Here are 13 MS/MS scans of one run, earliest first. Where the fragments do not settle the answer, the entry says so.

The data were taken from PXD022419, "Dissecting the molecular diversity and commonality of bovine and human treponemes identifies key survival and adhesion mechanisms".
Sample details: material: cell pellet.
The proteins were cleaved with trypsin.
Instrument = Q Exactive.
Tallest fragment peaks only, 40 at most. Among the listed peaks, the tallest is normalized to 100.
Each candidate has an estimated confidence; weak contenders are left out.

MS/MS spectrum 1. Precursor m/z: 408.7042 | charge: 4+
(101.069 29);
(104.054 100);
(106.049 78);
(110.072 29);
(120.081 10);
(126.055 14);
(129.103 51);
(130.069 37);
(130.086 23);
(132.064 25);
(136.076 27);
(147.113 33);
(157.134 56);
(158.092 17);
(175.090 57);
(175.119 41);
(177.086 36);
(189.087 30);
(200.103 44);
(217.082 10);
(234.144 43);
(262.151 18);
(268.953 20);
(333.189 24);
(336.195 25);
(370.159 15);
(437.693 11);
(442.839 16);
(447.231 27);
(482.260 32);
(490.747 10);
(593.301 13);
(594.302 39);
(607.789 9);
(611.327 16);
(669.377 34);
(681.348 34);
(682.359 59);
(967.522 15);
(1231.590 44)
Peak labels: {"imm(H)": 110.072, "imm(Y)": 136.076, "a2+": 157.134, "y1-NH3+": 158.092, "y1+": 175.119, "y2+": 262.151, "y3+": 333.189, "y4+": 447.231, "y8++": 490.747, "y10-NH3++": 607.789, "y10+": 1231.590}
Candidate: ALSENHRDYVNASR
Confidence: very likely

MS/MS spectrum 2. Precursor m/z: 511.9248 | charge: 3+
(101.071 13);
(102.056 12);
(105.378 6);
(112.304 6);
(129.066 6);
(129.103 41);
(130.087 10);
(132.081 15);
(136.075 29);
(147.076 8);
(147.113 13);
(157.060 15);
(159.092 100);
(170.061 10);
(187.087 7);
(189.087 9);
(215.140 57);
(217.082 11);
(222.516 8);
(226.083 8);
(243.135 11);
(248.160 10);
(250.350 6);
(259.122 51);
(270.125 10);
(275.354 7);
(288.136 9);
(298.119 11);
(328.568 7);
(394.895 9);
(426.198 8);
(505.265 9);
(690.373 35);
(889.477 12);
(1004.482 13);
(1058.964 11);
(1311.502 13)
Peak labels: {"imm(Q)": 101.071, "imm(E)": 102.056, "y1-H2O+": 129.103, "y1-NH3+": 130.087, "y1+": 147.113, "imm(W)": 159.092, "int TD-CO": 189.087, "a2+": 215.140, "int TD": 217.082, "b2+": 243.135, "y2+": 248.160, "int WT-H2O": 270.125, "int WT": 288.136, "y4+": 505.265, "y6+": 690.373, "y8+": 889.477, "y9+": 1004.482}
Candidate: IEWTDAQGKEQTK
Confidence: near certain

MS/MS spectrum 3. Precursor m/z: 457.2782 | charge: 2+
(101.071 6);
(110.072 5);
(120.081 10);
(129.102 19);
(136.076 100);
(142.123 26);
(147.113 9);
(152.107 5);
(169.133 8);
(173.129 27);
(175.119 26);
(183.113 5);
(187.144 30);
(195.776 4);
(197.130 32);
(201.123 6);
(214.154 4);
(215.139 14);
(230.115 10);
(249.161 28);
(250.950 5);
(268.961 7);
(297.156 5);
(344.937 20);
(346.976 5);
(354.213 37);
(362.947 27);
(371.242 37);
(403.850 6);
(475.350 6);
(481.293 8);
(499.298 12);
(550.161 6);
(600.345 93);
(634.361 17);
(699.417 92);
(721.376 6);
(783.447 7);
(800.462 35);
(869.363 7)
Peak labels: {"imm(Q)": 101.071, "int TV-CO": 173.129, "y1+": 175.119, "int TV-H2O": 183.113, "a2+": 187.144, "b2-H2O+": 197.130, "int TV": 201.123, "b2+": 215.139, "int TQ": 230.115, "y3-NH3+": 354.213, "y3+": 371.242, "y4+": 499.298, "y5+": 600.345, "y6+": 699.417, "y7+": 800.462}
Candidate: LTVTQPVR
Confidence: near certain

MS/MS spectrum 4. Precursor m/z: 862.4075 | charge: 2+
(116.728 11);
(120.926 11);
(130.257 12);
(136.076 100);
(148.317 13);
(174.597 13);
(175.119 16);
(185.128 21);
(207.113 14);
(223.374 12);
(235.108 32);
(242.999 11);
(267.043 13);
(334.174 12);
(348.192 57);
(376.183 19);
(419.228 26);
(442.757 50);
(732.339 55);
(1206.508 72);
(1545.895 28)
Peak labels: {"imm(Y)": 136.076, "y1+": 175.119, "b2+": 185.128, "int YA-CO": 207.113, "int YA": 235.108, "int YAV": 334.174, "b3+": 348.192, "b4+": 419.228, "y6+": 732.339, "y11+": 1206.508}
Candidate: AIYAVTNSGDYGEHAR
Confidence: very likely

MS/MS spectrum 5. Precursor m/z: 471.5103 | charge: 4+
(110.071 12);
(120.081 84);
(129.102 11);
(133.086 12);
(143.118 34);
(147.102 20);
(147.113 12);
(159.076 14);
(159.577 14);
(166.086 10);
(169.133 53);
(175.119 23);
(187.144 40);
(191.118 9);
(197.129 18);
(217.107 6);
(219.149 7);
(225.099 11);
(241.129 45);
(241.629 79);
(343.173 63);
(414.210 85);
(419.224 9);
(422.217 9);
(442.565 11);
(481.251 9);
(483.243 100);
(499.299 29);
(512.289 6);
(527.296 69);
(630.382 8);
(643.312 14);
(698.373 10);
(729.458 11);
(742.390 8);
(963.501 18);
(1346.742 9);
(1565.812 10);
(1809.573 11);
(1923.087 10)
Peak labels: {"imm(H)": 110.071, "imm(F)": 120.081, "y1-H2O+": 129.102, "y1+": 147.113, "b3+": 343.173, "b4+": 414.210, "y4+": 419.224, "y8++": 422.217, "a5+": 499.299, "b10-NH3++": 512.289, "b5+": 527.296, "y6+": 643.312, "y7+": 742.390}
Candidate: RADAIPVFGLTVSHSNAK
Confidence: very likely

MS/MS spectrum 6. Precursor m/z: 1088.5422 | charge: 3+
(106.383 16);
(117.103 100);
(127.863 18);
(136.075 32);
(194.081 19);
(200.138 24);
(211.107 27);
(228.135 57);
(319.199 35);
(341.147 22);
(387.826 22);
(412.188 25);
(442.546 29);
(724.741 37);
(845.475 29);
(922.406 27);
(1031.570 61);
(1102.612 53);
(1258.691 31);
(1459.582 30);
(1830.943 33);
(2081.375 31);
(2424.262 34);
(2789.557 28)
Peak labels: {"imm(Y)": 136.075, "a2+": 200.138, "b2-NH3+": 211.107, "b2+": 228.135, "y3+": 319.199, "int PEN": 341.147, "y9+": 845.475, "y11+": 1031.570, "y12+": 1102.612, "y14+": 1258.691}
Candidate: VQPENATDKNLTYSSNNEGVASVDAGGLITAK
Confidence: toss-up

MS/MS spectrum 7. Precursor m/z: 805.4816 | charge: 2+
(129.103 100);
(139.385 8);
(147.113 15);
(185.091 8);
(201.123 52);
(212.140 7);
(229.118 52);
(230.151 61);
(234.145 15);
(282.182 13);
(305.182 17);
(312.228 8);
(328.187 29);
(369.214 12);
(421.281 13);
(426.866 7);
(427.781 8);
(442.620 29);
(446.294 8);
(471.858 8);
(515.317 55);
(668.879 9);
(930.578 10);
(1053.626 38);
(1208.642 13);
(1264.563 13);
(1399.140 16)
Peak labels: {"y1-H2O+": 129.103, "y1+": 147.113, "int PS": 185.091, "a2+": 201.123, "int TK-H2O": 212.140, "b2+": 229.118, "int TK": 230.151, "y2+": 234.145, "int API": 282.182, "y3+": 305.182, "b3+": 328.187, "int PSAL": 369.214, "y5+": 515.317, "y11+": 1053.626}
Candidate: DLVTKPSALVAPIASK
Confidence: very likely

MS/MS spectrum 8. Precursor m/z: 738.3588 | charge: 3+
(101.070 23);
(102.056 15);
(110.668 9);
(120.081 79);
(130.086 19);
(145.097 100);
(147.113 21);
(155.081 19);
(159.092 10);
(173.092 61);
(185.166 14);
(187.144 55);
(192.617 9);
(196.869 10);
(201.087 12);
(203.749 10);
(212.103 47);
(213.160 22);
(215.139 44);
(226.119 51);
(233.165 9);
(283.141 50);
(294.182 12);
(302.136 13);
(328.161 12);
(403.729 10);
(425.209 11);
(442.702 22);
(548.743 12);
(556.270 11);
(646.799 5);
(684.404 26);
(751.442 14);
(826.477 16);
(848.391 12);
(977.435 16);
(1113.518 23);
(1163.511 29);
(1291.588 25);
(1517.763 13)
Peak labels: {"imm(E)": 102.056, "imm(F)": 120.081, "y1-NH3+": 130.086, "a2+": 145.097, "y1+": 147.113, "b2-H2O+": 155.081, "b2+": 173.092, "int PNA": 283.141, "y2+": 294.182, "b3+": 302.136, "int NAAA": 328.161, "y9-NH3++": 548.743, "y6+": 751.442, "y9+": 1113.518}
Candidate: TAENPNAAAFLSC(+57.02)DKDLTFK
Confidence: very likely

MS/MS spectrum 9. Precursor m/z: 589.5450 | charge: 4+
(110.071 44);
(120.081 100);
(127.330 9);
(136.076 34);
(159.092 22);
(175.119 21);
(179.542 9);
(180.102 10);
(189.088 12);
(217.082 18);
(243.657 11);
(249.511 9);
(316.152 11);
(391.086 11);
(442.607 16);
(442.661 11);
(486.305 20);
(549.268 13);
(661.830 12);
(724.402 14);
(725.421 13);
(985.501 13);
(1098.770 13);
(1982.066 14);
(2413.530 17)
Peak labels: {"imm(H)": 110.071, "imm(F)": 120.081, "imm(W)": 159.092, "y1+": 175.119, "a2+": 189.088, "b2+": 217.082, "y4++": 243.657, "b3+": 316.152, "y4+": 486.305, "y12++": 661.830, "y6+": 724.402}
Candidate: TDVLM(+15.99)TWGLFGGAHETHPTLR
Confidence: very likely

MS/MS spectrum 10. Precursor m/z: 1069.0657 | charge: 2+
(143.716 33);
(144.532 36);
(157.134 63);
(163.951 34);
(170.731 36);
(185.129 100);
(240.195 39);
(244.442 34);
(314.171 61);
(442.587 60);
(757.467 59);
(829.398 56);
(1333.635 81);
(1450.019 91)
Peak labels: {"a2+": 157.134, "b2+": 185.129, "b3+": 314.171, "y6+": 757.467}
Candidate: ALELYTLSATSDDFPLKPR
Confidence: toss-up

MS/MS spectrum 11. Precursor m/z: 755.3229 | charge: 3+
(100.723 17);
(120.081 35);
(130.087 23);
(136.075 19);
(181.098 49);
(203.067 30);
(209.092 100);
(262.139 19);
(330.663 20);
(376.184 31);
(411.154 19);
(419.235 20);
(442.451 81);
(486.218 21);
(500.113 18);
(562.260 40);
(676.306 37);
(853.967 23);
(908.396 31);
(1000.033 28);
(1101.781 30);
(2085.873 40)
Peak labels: {"y1-NH3+": 130.087, "a2+": 181.098, "int SD": 203.067, "b2+": 209.092, "y2+": 262.139, "y3+": 376.184, "b4+": 411.154, "int PTTGE": 486.218, "y4+": 562.260, "y5+": 676.306, "y7+": 908.396}
Candidate: (-17.03)-QPSDPTTGEIDMTTMNWNDK
Confidence: very likely

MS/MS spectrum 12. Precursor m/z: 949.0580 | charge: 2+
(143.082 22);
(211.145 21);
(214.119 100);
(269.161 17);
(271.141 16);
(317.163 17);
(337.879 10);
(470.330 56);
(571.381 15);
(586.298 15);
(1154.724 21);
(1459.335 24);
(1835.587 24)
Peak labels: {"b2+": 143.082, "int PL": 211.145, "b3+": 214.119, "int GVGG": 271.141, "y4+": 470.330, "y5+": 571.381}
Candidate: AAAMIGIAMGVGGLITPLIK
Confidence: toss-up

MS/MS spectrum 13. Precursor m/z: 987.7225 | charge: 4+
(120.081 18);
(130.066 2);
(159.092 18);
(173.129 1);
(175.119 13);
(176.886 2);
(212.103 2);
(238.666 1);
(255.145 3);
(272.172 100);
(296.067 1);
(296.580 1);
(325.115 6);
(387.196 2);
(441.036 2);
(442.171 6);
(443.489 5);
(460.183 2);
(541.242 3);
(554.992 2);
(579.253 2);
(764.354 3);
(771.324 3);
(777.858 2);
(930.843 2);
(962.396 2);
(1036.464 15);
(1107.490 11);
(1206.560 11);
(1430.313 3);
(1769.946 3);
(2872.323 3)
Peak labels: {"imm(F)": 120.081, "imm(W)": 159.092, "y1+": 175.119, "int PN": 212.103, "y2-NH3+": 255.145, "y2+": 272.172, "y3+": 387.196, "b4-H2O+": 442.171, "b4+": 460.183, "b5-H2O+": 541.242, "int PNFYG": 579.253, "y6+": 764.354, "b7-H2O+": 771.324, "y9+": 1036.464, "y10+": 1107.490, "y11+": 1206.560}
Candidate: DGWTVETLLGGVGPNFYGANDFFNAVVAGNTTFEDPR
Confidence: toss-up